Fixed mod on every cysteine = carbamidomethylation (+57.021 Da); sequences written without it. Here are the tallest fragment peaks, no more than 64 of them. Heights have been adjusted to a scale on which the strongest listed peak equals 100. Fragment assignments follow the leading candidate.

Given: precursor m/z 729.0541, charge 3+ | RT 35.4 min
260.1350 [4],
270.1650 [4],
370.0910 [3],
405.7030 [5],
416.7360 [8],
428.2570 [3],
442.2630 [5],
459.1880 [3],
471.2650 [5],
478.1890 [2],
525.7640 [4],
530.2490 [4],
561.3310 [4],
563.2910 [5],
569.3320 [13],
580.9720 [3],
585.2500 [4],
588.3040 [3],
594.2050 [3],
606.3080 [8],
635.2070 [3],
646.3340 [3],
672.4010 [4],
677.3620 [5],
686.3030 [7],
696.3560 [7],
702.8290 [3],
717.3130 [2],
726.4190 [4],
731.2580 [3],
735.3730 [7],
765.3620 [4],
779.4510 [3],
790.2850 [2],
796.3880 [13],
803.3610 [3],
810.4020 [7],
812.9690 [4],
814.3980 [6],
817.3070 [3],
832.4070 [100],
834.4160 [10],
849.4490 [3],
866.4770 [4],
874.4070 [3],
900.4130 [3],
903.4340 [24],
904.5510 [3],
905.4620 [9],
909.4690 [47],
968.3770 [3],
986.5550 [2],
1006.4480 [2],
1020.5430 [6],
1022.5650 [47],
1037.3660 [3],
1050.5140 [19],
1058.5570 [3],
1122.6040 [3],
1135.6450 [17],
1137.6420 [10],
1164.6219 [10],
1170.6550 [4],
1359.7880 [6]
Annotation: 606.3080 = y6+, 832.4070 = y8+, 903.4340 = y9+, 1050.5140 = y10+, 525.7640 = y10++, 696.3560 = b6+, 810.4020 = b7+, 909.4690 = b8+, 1022.5650 = b9+, 1135.6450 = b10+, 588.3040 = y6-H2O+, 814.3980 = y8-H2O+, 585.2500 = int PETEGA
Best candidate: IPINEENVLLFAPETEGATK 0.90
PTMs: none
Elemental formula: C98H157N23O33
Precursor mass error: +4.1 ppm
Share of listed intensity explained: 56%
Bonds covered: 8 of 19
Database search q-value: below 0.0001
Neutral mass: 2184.140 Da
Residues the ladder does not order: I1-E6, P13-E14, T15-K20

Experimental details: The sample material stems from Phytophthora nicotianae. Sample conditions: material: zoospore flagella membrane fraction; time: zoospore stage; medium: V8 liquid medium, then 2% water agar for 7 days, zoospores released in water; extract: membrane-enriched (Mem-PER), SDS-PAGE gel band in-gel tryptic digest. Proteolysis: trypsin. MS instrument: timsTOF Pro.